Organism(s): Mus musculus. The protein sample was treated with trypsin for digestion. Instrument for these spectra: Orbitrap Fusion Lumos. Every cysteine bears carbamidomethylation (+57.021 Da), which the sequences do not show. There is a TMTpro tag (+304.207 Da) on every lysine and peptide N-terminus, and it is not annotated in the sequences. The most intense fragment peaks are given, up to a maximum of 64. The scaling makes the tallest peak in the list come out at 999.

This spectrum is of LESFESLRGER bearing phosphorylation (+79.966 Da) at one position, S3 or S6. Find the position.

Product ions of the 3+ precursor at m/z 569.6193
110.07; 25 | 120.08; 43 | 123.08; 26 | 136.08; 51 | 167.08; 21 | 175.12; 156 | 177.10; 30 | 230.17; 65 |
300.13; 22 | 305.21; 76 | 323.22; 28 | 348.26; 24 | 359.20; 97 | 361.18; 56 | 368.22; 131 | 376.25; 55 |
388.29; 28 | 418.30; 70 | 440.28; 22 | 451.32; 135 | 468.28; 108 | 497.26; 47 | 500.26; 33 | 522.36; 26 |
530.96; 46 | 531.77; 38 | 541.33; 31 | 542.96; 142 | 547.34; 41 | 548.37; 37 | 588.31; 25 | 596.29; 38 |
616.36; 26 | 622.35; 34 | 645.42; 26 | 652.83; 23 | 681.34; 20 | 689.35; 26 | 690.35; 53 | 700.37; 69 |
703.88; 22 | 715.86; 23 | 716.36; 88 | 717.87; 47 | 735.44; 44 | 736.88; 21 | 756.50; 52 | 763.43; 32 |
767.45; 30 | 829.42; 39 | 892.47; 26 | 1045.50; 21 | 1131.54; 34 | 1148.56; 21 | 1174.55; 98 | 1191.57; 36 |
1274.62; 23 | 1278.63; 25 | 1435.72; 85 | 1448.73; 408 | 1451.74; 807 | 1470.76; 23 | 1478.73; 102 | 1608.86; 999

The peptide is LES[+79.9663]FESLRGER, with the modification on S3. Looking at y(6)++ at 359.20 and y(8)++ at 497.26, the match is with S3, not with S6.

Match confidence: almost certain
Annotation:
120.08 → F immonium
175.12 → y(1)
305.21 → whole tag
359.20 → y(6)++
361.18 → y(3)
418.30 → b(1)
497.26 → y(8)++
500.26 → y(4)-NH3
531.77 → y(9)-H3PO4++
547.34 → b(2)
596.29 → y(10)-H3PO4++
616.36 → b(3)-H3PO4
700.37 → y(6)-NH3
763.43 → b(4)-H3PO4
829.42 → y(7)-NH3
892.47 → b(5)-H3PO4
1191.57 → y(10)-H3PO4